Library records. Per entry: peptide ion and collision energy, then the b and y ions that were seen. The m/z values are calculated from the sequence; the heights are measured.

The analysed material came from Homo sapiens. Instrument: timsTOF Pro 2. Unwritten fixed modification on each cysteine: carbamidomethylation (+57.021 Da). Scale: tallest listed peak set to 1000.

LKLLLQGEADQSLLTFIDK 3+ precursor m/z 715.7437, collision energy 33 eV
{355.270, 319} b3 / {468.354, 486} b4 / {522.292, 347} y4 /
{581.438, 389} b5 / {623.340, 444} y5 / {648.862, 375} b12++ /
{709.497, 986} b6 / {736.424, 792} y6 / {766.519, 153} b7 /
{839.438, 569} y15++ / {849.508, 1000} y7 / {936.540, 333} y8 /
{966.598, 431} b9 / {1064.599, 472} y9 / {1081.625, 306} b10

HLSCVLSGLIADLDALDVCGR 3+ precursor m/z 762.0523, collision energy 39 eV
{299.144, 395} b5++ / {338.182, 661} b3 / {392.171, 257} y3 /
{427.713, 486} b8++ / {484.255, 908} b9++ / {491.239, 670} y4 /
{498.213, 101} b4 / {540.797, 376} b10++ / {597.281, 844} b5 /
{606.266, 1000} y5 / {633.829, 211} b12++ / {659.327, 449} y12++ /
{710.365, 550} b6 / {719.350, 560} y6 / {790.388, 138} y7 /
{797.397, 431} b7 / {854.419, 743} b8 / {905.415, 514} y8 /
{967.503, 560} b9 / {1018.499, 679} y9 / {1080.587, 303} b10 /
{1133.526, 211} y10 / {1151.624, 477} b11 / {1204.563, 431} y11 /
{1266.651, 395} b12 / {1317.647, 413} y12 / {1379.735, 183} b13

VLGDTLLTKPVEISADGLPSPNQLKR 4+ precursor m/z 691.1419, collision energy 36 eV
{378.230, 217} y6++ / {385.208, 103} b4 / {421.746, 629} y7++ /
{470.272, 897} y8++ / {486.256, 113} b5 / {526.814, 577} y9++ /
{555.325, 351} y10++ / {612.838, 660} y11++ / {658.399, 289} y5 /
{691.873, 577} y13++ / {755.452, 113} y6 / {826.959, 278} b16++ /
{842.484, 371} y7 / {855.470, 217} b17++ / {862.471, 340} y16++ /
{939.537, 1000} y8 / {960.538, 691} b19++ / {1025.568, 113} y19++ /
{1109.643, 629} y10 / {1224.670, 103} y11 / {1382.739, 516} y13

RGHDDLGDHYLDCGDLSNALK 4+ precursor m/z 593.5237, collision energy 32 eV
{233.611, 1000} b4++ / {291.125, 481} b5++ / {351.189, 806} b3 /
{433.691, 685} b8++ / {445.277, 528} y4 / {466.216, 769} b4 /
{502.221, 463} b9++ / {532.309, 648} y5 / {581.243, 324} b5 /
{583.752, 879} b10++ / {645.393, 556} y6 / {697.808, 204} b12++ /
{751.348, 426} b7 / {760.420, 778} y7 / {817.441, 472} y8 /
{863.847, 463} b15++ / {866.375, 454} b8 / {977.472, 213} y9 /
{1003.434, 111} b9 / {1020.927, 407} b18++ / {1092.499, 185} y10

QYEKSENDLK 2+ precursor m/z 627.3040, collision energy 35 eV
{260.197, 434} y2 / {375.224, 584} y3 / {421.172, 195} b3 /
{489.267, 177} y4 / {549.267, 389} b4 / {618.309, 292} y5 /
{705.341, 1000} y6 / {833.436, 398} y7 / {962.479, 425} y8 /
{1107.495, 212} b9 / {1125.542, 203} y9

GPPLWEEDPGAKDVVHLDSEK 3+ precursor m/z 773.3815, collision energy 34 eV
{252.134, 302} b3 / {364.682, 469} y6++ / {365.218, 396} b4 /
{478.214, 823} y4 / {551.298, 510} b5 / {591.298, 260} y5 /
{680.340, 104} b6 / {697.867, 552} y13++ / {728.357, 240} y6 /
{755.381, 490} y14++ / {819.902, 396} y15++ / {884.423, 1000} y16++ /
{926.494, 125} y8 / {977.463, 281} y17++ / {978.479, 438} b18++ /
{1034.005, 250} y18++ / {1041.521, 104} y9 / {1082.531, 438} y19++ /
{1169.616, 250} y10

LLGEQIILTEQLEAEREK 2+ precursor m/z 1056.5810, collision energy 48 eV
{413.239, 457} b4 / {432.257, 239} y3 / {541.298, 891} b5 /
{561.299, 239} y4 / {632.336, 761} y5 / {1002.521, 630} y8 /
{1131.564, 1000} y9 / {1232.612, 435} y10 / {1345.696, 478} y11 /
{1458.780, 239} y12 / {1571.864, 913} y13